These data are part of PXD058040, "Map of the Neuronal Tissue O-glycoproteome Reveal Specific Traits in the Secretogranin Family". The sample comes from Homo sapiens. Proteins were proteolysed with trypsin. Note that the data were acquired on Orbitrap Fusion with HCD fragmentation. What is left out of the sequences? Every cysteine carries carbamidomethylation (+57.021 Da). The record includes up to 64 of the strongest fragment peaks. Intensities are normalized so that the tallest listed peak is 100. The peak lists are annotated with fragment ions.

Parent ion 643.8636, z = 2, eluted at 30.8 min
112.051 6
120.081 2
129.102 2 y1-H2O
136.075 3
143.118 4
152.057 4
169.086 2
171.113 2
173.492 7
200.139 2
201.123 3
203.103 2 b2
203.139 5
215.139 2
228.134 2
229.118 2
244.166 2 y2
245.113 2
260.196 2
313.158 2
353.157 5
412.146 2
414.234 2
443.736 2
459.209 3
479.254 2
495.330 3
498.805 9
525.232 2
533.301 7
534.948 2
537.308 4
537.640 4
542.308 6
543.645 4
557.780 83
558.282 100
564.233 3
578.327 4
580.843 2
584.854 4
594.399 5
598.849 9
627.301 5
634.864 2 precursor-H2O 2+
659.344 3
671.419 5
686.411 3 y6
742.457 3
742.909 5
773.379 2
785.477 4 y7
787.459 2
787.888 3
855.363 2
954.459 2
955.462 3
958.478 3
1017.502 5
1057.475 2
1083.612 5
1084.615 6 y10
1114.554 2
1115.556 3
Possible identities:
  TTAEVVVTEIPK (prob. 0.35)